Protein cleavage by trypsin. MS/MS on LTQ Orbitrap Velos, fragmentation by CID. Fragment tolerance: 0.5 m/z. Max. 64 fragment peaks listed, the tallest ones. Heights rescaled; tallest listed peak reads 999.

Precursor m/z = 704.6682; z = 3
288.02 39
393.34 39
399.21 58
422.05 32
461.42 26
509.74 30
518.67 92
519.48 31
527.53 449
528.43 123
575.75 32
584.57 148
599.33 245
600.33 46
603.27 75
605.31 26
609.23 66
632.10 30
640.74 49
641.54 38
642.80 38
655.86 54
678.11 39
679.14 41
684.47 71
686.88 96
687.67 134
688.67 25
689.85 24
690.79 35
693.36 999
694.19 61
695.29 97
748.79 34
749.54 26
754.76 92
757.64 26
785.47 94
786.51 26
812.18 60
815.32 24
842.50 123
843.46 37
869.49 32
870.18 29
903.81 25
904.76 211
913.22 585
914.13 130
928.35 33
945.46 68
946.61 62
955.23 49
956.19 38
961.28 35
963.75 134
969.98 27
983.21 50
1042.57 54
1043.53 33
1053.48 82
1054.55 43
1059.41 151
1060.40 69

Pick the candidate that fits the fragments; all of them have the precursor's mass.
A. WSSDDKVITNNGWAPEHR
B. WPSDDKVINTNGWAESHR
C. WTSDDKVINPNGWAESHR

Which one? C, WTSDDKVINPNGWAESHR.

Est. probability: 0.99
Fragment assignments:
399.21 → y3+
599.33 → y5+
785.47 → y6+
842.50 → y7+
1053.48 → y9+
527.53 → y9++
584.57 → y10++
754.76 → y13++
812.18 → y14++
869.49 → y15++
913.22 → y16++
963.75 → y17++
605.31 → b5+
945.46 → b8+
1059.41 → b9+
600.33 → y5+ isotope
786.51 → y6+ isotope
843.46 → y7+ isotope
1054.55 → y9+ isotope
1060.40 → b9+ isotope